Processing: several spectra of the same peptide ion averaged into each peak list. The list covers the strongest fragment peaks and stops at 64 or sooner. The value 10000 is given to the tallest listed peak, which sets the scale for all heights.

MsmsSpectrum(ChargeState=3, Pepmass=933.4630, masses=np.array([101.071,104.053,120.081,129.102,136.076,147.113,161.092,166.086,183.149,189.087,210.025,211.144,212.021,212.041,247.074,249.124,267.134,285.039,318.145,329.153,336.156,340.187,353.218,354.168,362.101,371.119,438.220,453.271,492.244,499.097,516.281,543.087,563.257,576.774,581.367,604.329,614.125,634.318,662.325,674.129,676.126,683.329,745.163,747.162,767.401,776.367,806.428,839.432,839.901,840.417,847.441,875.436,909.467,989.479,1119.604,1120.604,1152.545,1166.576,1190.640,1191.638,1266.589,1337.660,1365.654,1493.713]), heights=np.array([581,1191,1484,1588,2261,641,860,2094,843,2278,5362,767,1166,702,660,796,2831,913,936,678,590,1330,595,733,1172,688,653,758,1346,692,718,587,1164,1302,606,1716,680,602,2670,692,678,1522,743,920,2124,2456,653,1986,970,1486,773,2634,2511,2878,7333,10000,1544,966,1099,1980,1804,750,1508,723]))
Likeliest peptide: RGDYAVNVNYNVQNAGEKPLEISTF
How sure: secure, 99%
PTMs: none
Calculated monoisotopic mass: 2797.3671 Da
Matched intensity: 45%
Order taken from the database: R1-D3, Y4-A5, N14-A15, G16-K18, P19-E21
Labelled peaks: {"y1 +F": 166.086, "y2 +T": 267.134, "y3 +S": 354.168, "y7": 806.428, "b3 +RGD": 329.153, "b5 +YA": 563.257, "b6 +V": 662.325, "b7 +N": 776.367, "b8 +V": 875.436, "b8^2+": 438.220, "b9 +N": 989.479, "b10 +Y": 1152.545, "b10^2+": 576.774, "b11 +N": 1266.589, "b12 +V": 1365.654, "b12^2+": 683.329, "b13 +Q": 1493.713, "b15^2+ +NA": 839.901, "b21^2+": 1166.576, "y2-H2O": 249.124, "y3-H2O": 336.156, "a8": 847.441, "a12": 1337.660, "internal ST-CO": 161.092, "internal PL-CO": 183.149, "internal ST": 189.087, "internal PL": 211.144, "internal PLE": 340.187, "internal PLEI": 453.271, "imm Q": 101.071, "imm F": 120.081, "imm Y": 136.076}

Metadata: The sample analysed here came from Escherichia coli. Fragmentation = HCD.